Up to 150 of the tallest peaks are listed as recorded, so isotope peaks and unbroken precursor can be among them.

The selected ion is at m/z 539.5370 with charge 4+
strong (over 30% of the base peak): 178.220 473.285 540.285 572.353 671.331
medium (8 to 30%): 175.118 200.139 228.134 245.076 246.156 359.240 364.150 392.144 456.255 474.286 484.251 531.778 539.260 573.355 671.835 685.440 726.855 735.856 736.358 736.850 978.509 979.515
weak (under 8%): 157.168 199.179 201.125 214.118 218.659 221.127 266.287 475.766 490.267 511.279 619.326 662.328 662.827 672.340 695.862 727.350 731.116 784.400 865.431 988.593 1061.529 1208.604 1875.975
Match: NIK(gg)HSGNITFDEIVNIAR, probability 99%
Chemical formula: C93H151N29O30; Error: +0.3 ppm; From protein: Large ribosomal subunit protein uL11 (RPL12, P30050); Taxon: Homo sapiens; Order taken from the database: N1-I2, K3-N7, T9-D11
Identified fragments:
ion	m/z
y1	175.12
a2	200.14
int. VN	214.12
b2	228.13
int. DE	245.08
y2	246.16
y3	359.24
int. TFD	364.15
int. FDE	392.14
y4-NH3	456.26
y4	473.29
y4 isotope	474.29
b9-NH3²⁺	531.78
y5	572.35
y5 isotope	573.36
b11-H2O²⁺	662.33
b11-NH3²⁺	662.83
b11²⁺	671.33
b11²⁺ isotope	671.84
b11²⁺ 2nd isotope	672.34
y6	685.44
b12-H2O²⁺	726.86
b12²⁺	735.86
b12²⁺ isotope	736.36
b7	865.43
b8	978.51
b8 isotope	979.52
b10-H2O	1208.60

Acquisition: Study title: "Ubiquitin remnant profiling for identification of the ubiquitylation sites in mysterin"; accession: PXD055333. The sample analysed here came from Homo sapiens. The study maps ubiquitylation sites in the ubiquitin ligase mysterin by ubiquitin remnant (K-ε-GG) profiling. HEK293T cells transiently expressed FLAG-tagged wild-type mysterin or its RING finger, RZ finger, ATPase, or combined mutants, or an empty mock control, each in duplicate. Conditions of this sample: strain: HEK293T; material: cells; extract: K-ε-GG ubiquitin remnant peptide enrichment. The protease used was trypsin. Mass spectrometer: Orbitrap Fusion Lumos. Fragmentation method: HCD.